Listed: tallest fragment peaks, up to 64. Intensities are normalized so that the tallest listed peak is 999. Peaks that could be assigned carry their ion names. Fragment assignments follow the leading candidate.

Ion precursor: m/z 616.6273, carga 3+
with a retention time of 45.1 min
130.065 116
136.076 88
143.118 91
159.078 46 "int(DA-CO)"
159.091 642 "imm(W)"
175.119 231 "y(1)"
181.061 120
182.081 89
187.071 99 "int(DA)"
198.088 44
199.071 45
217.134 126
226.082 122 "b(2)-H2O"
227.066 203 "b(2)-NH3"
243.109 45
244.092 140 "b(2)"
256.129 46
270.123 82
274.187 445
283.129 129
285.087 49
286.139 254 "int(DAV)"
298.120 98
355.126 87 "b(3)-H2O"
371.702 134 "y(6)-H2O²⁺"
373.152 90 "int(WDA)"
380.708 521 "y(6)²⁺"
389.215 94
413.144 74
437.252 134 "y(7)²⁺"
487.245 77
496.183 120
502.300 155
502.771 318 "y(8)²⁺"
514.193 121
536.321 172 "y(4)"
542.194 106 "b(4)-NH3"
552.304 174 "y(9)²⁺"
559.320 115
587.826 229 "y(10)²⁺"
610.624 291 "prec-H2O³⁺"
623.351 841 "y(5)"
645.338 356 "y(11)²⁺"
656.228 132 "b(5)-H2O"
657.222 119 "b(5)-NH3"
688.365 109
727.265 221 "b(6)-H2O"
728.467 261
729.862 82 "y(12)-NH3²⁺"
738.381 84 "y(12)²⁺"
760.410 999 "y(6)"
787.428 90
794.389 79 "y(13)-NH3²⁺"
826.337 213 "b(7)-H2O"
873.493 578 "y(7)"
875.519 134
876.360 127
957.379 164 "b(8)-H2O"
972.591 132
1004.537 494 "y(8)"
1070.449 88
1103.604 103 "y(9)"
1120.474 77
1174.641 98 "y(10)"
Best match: QDEWDAVMLHSFTLR - 0.99
Mods: none
Elemental formula: C82H122N22O25S
Monoisotopic mass: 1846.8672 Da
Error: -3.9 ppm
Protein match: Pre-mRNA-processing factor 19 (PRPF19, Q9UMS4)
Organism: Homo sapiens

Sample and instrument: The sample was taken from Homo sapiens. The fragmentation method was HCD.